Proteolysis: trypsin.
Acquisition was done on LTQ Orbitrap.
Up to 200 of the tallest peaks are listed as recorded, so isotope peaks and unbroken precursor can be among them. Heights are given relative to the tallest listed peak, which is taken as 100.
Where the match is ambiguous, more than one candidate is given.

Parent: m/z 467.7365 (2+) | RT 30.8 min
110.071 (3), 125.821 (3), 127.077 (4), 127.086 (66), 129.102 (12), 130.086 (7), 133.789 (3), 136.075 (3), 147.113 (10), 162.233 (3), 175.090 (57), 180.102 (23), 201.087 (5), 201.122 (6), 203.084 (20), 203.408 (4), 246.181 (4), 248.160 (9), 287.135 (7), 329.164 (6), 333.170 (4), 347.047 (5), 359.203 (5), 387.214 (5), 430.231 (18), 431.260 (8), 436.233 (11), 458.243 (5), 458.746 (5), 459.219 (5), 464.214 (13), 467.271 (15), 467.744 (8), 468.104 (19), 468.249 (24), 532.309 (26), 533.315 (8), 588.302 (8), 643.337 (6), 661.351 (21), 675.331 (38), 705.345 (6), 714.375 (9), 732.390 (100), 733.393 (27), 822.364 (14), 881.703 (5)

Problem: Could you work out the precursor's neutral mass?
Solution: 933.458 Da, where the mass equals 2 times (m/z − 1.00728).

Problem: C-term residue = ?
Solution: K, lysine.

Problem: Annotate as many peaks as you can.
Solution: y1 +K at 147.11; y2 +V at 246.18; y4 +GQ at 431.26; y5 +T at 532.31; y6 +E at 661.35; y7 +A at 732.39; b2 +AM at 203.08; y1-H2O at 129.10; y1-NH3 at 130.09; y6-H2O at 643.34; y7-H2O at 714.38; a2 at 175.09; parent-NH3^2 at 459.22; AE internal at 201.09; TGQ internal at 287.14; y5 isotope at 533.32; y7 isotope at 733.39

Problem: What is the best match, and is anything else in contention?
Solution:
  AMAETGQVK | 99%

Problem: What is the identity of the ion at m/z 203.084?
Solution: Peak m/z 203.084 -> b2: the first 2 residues (AM), charge 1+.